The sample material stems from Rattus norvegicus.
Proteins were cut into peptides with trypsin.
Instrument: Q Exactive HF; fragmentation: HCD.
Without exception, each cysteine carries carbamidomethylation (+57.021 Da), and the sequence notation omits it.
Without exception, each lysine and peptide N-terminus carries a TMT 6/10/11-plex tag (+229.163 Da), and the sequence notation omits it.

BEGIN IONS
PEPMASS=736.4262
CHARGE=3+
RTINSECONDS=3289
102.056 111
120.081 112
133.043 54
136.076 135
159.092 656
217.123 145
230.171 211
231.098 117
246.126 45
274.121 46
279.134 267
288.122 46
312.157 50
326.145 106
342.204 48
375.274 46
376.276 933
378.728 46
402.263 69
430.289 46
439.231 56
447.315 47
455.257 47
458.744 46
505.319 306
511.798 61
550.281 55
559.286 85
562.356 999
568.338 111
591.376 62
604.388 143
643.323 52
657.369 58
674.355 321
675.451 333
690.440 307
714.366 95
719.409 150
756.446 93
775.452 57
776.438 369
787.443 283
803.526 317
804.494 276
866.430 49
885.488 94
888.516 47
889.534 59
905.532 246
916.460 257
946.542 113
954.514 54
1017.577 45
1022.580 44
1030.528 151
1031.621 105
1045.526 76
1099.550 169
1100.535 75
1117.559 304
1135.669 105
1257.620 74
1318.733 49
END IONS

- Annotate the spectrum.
  y1 = 376.276; y5 = 776.438; b5 = 803.526; b4 = 690.440; y2 = 505.319; tag ion = 230.171; y4 = 719.409; y3 = 604.388; y7 = 946.542; immonium F = 120.081; immonium E = 102.056; b7 = 1031.621; b3 = 591.376; b10 = 1318.733; int(LLD) = 342.204; int(TEG) = 288.122

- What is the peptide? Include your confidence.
  FTLVLLDTEGLGDVEK
Certainty: 0.99
Other contenders: nothing close

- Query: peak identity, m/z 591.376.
  m/z 591.376 is assigned as b3, that is, the first 3 residues (FTL), charge 1+.

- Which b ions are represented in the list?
  b3, b4, b5, b7 and b10.